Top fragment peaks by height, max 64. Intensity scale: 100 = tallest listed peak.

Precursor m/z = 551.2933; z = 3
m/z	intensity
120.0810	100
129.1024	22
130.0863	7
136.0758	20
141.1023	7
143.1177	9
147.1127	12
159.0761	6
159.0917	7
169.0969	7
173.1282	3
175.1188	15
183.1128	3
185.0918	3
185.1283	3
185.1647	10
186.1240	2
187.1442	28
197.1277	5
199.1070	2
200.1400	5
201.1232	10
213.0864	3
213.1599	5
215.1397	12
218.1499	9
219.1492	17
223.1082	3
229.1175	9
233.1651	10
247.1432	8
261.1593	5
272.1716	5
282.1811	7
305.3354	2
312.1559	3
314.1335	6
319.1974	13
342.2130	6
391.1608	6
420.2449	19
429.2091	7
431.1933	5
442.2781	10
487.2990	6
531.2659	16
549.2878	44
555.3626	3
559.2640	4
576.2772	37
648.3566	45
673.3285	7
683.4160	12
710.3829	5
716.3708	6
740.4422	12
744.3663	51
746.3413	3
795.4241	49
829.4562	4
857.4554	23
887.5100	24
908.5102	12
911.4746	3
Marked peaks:
y1 147.1127
y2 218.1499
y3 319.1974
y4 420.2449
y5 549.2878
y6 648.3566
y7 795.4241
y8 908.5102
b1 186.1240
b3 429.2091
b4 576.2772
b5 673.3285
b6 744.3663
b7 857.4554
y1-H2O 129.1024
y1-NH3 130.0863
y2-H2O 200.1400
y2-NH3 201.1232
a6 716.3708
a7 829.4562
int. PA-CO 141.1023
int. PA 169.0969
int. AL 185.1283
int. FV-CO 219.1492
int. VE 229.1175
int. LF-CO 233.1651
int. FV 247.1432
int. LF 261.1593
int. PAL 282.1811
int. QDF 391.1608
int. DFPA 431.1933
imm F 120.0810
Candidates:
- (cam)-KQDFPALFVETTAK - likely
- K(cam)QDFPALFVETTAK - long shot

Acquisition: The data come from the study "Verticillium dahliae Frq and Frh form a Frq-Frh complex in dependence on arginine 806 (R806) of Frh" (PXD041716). The sample originates from Verticillium dahliae JR2. Sample details: strain: JR2; material: mycelium; medium: simulated xylem medium; time: 2 days; extract: GFP pull-down eluate. The protein sample was treated with trypsin for digestion. Acquisition was done on Q Exactive HF. The software merged each recognised isotope cluster into one peak at charge 1.